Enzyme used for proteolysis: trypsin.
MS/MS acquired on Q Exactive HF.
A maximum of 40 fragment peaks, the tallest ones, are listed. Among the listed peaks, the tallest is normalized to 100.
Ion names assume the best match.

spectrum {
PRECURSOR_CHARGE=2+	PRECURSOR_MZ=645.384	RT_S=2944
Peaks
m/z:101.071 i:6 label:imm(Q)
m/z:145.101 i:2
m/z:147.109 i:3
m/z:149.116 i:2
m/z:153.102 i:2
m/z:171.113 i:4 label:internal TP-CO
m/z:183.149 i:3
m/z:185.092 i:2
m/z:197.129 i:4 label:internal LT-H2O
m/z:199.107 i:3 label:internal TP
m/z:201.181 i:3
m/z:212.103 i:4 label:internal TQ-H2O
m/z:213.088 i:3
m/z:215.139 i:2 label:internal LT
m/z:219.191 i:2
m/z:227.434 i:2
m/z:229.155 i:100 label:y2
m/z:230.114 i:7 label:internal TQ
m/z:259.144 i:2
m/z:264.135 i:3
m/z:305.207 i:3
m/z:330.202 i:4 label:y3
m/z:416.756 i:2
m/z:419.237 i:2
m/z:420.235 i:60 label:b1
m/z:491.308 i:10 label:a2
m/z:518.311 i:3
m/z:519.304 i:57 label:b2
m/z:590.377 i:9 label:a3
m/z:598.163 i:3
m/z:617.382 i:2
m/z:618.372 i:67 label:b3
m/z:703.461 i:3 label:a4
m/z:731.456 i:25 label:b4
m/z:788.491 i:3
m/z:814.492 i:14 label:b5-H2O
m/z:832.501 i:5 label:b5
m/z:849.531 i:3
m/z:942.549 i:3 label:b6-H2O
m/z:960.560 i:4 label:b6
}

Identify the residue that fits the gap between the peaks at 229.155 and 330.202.
The gap amounts to 101.047; the matching residue is threonine (T) at residue mass 101.048.

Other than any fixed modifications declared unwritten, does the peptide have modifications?
Yes, the peptide has an iTRAQ 8-plex tag on the N-terminus.

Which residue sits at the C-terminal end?
Residue: leucine or isoleucine (L/I).

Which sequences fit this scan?
[iTRAQ8plex]-DVVLTQTPL, high

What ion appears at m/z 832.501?
For m/z 832.501, the assignment is b5: the first 5 residues (DVVLT), charge 1+.

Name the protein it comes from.
Ig-like domain-containing protein (A0A452EVZ5), residues 21 to 29; the same sequence is also encoded elsewhere (other genes: 1).